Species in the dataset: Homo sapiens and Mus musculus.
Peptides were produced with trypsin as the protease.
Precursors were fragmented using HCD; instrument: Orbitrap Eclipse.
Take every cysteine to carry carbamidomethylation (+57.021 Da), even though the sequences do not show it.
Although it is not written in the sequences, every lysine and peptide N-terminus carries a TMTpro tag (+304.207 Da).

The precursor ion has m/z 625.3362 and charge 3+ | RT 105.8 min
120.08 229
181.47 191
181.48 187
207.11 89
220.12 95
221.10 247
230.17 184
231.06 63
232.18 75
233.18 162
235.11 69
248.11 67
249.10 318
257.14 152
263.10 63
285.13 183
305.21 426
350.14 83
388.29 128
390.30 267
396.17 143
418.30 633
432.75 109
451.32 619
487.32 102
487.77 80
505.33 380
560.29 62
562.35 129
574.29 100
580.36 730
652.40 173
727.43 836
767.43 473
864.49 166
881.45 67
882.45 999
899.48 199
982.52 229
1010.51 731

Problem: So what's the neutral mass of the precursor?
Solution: 1872.987 Da, calculated as (m/z − 1.00728) × 3.

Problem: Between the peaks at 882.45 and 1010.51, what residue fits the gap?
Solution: The spacing comes out at 128.06. That corresponds to glutamine (Q), residue mass 128.06.

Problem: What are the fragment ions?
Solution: y1 (451.32), y2 (580.36), y3 (727.43), y4 (864.49), y4++ (432.75), b1 (418.30), b2 (505.33), b3 (652.40), b4 (767.43), b5 (882.45), b6 (1010.51), b7++ (574.29), y2-H2O (562.35), y5-H2O++ (487.77), b2-H2O (487.32), a1 (390.30), a6 (982.52), int SF-CO (207.11), int DD (231.06), int SF (235.11), int HF-CO (257.14), int FD (263.10), int HF (285.13), int SFD (350.14), Imm-F (120.08), cleaved tag (305.21)

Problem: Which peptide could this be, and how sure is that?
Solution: ISFDDQHFEK
How sure: 0.99
Competing matches: none close

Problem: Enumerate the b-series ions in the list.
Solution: b1, b2, b3, b4, b5, b6 and b7.

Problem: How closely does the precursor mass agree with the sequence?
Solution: Calculation gives m/z 625.3362, hence an error of 0.0 ppm.

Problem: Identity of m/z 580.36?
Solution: Ion y2 is the peak at m/z 580.36: the last 2 residues (EK), charge 1+.